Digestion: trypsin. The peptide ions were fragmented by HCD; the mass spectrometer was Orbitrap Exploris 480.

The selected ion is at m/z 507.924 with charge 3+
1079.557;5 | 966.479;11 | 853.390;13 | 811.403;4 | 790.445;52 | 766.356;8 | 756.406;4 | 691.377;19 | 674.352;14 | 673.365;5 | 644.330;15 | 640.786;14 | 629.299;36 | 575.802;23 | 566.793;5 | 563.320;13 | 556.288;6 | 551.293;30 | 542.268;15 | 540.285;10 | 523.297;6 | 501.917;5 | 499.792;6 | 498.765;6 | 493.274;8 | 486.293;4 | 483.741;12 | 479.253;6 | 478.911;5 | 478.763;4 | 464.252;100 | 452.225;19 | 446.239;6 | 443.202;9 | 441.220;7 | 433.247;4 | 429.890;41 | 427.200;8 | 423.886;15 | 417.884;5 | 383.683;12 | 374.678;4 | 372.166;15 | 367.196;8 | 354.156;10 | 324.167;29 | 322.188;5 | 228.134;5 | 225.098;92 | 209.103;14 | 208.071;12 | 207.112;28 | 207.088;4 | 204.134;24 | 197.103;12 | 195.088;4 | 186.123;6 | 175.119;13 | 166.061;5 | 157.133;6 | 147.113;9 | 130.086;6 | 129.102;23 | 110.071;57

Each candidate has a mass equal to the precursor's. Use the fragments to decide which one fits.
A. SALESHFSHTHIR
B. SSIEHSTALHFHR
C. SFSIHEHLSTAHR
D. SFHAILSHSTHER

Answer: D, SFHAILSHSTHER.

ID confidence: almost certain
Peak identities: 110.07 imm H | 175.12 y1 | 207.11 a2 | 322.19 internal HAI | 354.16 b3-H2O | 372.17 b3 | 374.68 y6-H2O^2 | 383.68 y6^2 | 427.20 y7^2 | 429.89 y11^3 | 441.22 y3 | 443.20 b4 | 478.91 y12^3 | 483.74 y8^2 | 501.92 precursor-H2O^3 | 540.29 y9^2 | 542.27 y4 | 556.29 b5 | 566.79 y10-H2O^2 | 575.80 y10^2 | 629.30 y5 | 644.33 y11^2 | 756.41 b7 | 766.36 y6 | 853.39 y7 | 966.48 y8 | 1079.56 y9
Apparently also in the isolation window: SHVQVPYGK (2+), giving 147.11 y1 | 204.13 y2 | 225.10 b2 | 324.17 b3 | 367.20 y3 | 452.23 b4 | 464.25 y4 | 551.29 b5 | 563.32 y5 | 691.38 y6 | 790.45 y7